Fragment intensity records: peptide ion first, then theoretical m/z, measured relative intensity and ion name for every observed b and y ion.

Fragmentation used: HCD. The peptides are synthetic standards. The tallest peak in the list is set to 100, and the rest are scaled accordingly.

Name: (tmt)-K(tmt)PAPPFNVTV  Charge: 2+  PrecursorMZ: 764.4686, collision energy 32
<peaks>
219.134;8% (y2)
548.850;17% (b6++)
587.428;19% (b1)
605.871;100% (b7++)
655.405;54% (b8++)
705.929;19% (b9++)
755.518;12% (b3)
773.419;10% (y7)
941.509;2% (y9)
1096.692;2% (b6)
1210.735;3% (b7)
</peaks>

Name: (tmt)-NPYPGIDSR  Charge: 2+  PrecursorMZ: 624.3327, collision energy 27
<peaks>
175.119;3% (y1)
262.151;100% (y2)
344.213;26% (b1)
441.266;1% (b2)
604.329;10% (b3)
644.336;3% (y6)
871.488;1% (b6)
904.452;7% (y8)
986.514;21% (b7)
</peaks>

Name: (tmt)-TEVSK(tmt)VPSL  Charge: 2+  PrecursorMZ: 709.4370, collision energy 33
<peaks>
219.134;1% (y2)
316.187;12% (y3)
331.218;7% (b1)
415.255;1% (y4)
460.260;13% (b2)
502.313;28% (b5++)
551.847;100% (b6++)
559.329;7% (b3)
600.374;3% (b7++)
643.890;15% (b8++)
646.361;3% (b4)
772.513;4% (y5)
859.545;6% (y6)
958.613;5% (y7)
1003.619;4% (b5)
1087.656;4% (y8)
1102.687;6% (b6)
</peaks>

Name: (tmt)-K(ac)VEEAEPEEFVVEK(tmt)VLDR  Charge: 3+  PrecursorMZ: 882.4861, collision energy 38
<peaks>
175.119;98% (y1)
290.146;10% (y2)
314.697;3% (b3++)
379.218;7% (b4++)
400.276;80% (b1)
403.230;11% (y3)
414.737;7% (b5++)
430.282;22% (y5++)
479.258;3% (b6++)
494.803;6% (y6++)
499.344;35% (b2)
502.298;12% (y4)
527.785;1% (b7++)
544.337;10% (y7++)
592.306;1% (b8++)
593.871;10% (y8++)
628.387;30% (b3)
656.827;2% (b9++)
667.406;24% (y9++)
731.927;17% (y10++)
757.429;41% (b4)
796.448;1% (y11++)
828.466;41% (b5)
844.975;58% (y12++)
859.556;11% (y5)
909.496;4% (y13++)
945.015;7% (y14++)
957.509;100% (b6)
988.599;13% (y6)
1009.536;5% (y15++)
1072.580;3% (b14++)
1074.057;7% (y16++)
1087.667;19% (y7)
1122.114;3% (b15++)
1123.591;10% (y17++)
1178.656;3% (b16++)
1183.604;6% (b8)
1186.736;9% (y8)
1236.170;17% (b17++)
1312.647;8% (b9)
1333.804;8% (y9)
1459.715;2% (b10)
1462.847;4% (y10)
1558.784;2% (b11)
1591.889;2% (y11)
1688.942;7% (y12)
</peaks>

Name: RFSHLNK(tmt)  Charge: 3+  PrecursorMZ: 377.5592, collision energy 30
<peaks>
264.638;31% (b4++)
302.205;2% (y3++)
304.177;5% (b2)
321.180;5% (b5++)
370.734;3% (y4++)
376.276;35% (y1)
378.201;8% (b6++)
391.209;29% (b3)
414.250;1% (y5++)
487.785;4% (y6++)
490.319;100% (y2)
528.268;85% (b4)
603.403;23% (y3)
641.352;3% (b5)
755.395;2% (b6)
</peaks>

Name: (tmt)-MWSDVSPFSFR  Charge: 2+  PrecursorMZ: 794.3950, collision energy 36
<peaks>
175.119;25% (y1)
322.187;5% (y2)
361.211;44% (b1)
409.219;5% (y3)
547.290;15% (b2)
556.288;2% (y4)
634.322;10% (b3)
653.341;18% (y5)
740.373;15% (y6)
749.349;93% (b4)
839.441;100% (y7)
848.417;34% (b5)
935.449;58% (b6)
954.468;13% (y8)
1041.500;34% (y9)
1179.571;13% (b8)
1227.579;65% (y10)
1266.603;5% (b9)
1413.671;10% (b10)
</peaks>

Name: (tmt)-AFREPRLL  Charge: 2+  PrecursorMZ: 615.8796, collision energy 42
<peaks>
132.102;5% (y1)
245.186;5% (y2)
301.207;19% (b1)
401.287;5% (y3)
415.740;2% (b5++)
448.276;14% (b2)
465.780;3% (y7++)
493.790;18% (b6++)
498.340;100% (y4)
550.332;7% (b7++)
604.377;22% (b3)
627.382;5% (y5)
733.419;22% (b4)
830.472;6% (b5)
</peaks>